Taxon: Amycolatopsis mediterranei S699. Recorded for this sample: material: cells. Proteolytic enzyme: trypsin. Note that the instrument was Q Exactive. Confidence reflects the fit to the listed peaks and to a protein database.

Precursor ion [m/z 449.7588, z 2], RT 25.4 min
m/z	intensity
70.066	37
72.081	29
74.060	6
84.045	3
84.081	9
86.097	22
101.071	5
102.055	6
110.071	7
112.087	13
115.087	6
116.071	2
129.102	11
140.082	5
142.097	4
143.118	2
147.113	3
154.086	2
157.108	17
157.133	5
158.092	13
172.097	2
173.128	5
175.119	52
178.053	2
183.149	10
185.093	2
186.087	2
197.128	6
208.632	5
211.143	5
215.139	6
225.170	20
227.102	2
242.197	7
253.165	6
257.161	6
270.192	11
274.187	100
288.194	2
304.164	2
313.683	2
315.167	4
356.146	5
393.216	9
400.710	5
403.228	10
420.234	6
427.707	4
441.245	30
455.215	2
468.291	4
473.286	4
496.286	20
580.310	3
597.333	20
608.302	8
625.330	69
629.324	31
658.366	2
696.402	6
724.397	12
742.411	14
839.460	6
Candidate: RLPEEVR
P(correct): 99%
Modifications: none | Molecular formula: C38H67N13O12 | Explained intensity: 78% | Bonds covered: 5 of 6 | Protein: Cytochrome P450 (RAM_03255, A0A9R0NR85) | Protein positions: 195-201 | Protein's organism: Amycolatopsis mediterranei | Measured neutral mass: 897.503 Da
Ion assignments:
70.066 → P immonium
72.081 → V immonium
84.045 → E-H2O immonium
86.097 → L/I immonium
102.055 → E immonium
112.087 → R-NH3 immonium
157.108 → y1-H2O+
158.092 → y1-NH3+
175.119 → y1+
183.149 → int. LP-CO
211.143 → int. LP
227.102 → int. PE
242.197 → a2+
253.165 → b2-NH3+
257.161 → y2-NH3+
270.192 → b2+
274.187 → y2+
304.164 → b5-H2O++
315.167 → y5++
356.146 → int. PEE
403.228 → y3+
441.245 → precursor-NH3++
455.215 → int. PEEV
468.291 → a4+
496.286 → b4+
597.333 → a5+
608.302 → b5-NH3+
625.330 → b5+
629.324 → y5+
696.402 → a6+
724.397 → b6+
742.411 → y6+